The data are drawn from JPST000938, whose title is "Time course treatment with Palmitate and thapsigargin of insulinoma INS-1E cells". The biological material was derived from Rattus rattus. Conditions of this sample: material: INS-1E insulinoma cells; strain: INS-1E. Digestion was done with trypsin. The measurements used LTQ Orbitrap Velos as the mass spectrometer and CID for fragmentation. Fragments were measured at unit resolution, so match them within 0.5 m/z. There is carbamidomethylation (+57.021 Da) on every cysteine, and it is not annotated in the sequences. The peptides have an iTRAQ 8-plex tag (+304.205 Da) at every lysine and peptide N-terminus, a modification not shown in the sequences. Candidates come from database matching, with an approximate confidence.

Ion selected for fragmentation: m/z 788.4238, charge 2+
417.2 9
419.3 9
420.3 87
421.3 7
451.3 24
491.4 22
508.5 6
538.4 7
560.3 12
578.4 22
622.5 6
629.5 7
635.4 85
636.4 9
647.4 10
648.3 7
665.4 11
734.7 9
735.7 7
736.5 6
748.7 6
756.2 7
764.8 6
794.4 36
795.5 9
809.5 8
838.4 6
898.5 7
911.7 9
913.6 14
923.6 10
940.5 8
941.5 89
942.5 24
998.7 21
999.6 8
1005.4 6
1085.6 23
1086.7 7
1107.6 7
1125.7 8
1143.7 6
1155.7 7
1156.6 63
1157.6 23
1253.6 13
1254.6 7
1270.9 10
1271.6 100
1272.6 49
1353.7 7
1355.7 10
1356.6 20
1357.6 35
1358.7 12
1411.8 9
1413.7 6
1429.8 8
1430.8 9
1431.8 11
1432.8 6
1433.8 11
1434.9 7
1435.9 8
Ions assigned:
mz,ion
451.3,y1
538.4,y2
635.4,y3
911.7,y5
998.7,y6
1085.6,y7
1156.6,y8
420.3,b1
491.4,b2
578.4,b3
665.4,b4
794.4,b5
941.5,b6
1125.7,b8
560.3,b3-H2O
647.4,b4-H2O
923.6,b6-H2O
1107.6,b8-H2O
421.3,b1 M+1
636.4,y3 M+1
795.5,b5 M+1
942.5,b6 M+1
999.6,y6 M+1
1086.7,y7 M+1
1157.6,y8 M+1
Likeliest peptide: DASSEFPSK [0.99]
Modifications: only the fixed ones; Molecular formula: C55[13C]14H110N16[15N]2O23; Monoisotopic mass: 1574.8402 Da; Precursor error: -4.5 ppm; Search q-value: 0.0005; Source protein: Structural maintenance of chromosomes protein 5 (Smc5, A0ABK0LTW9); Position in protein: 23-31; Observed mass: 1574.833 Da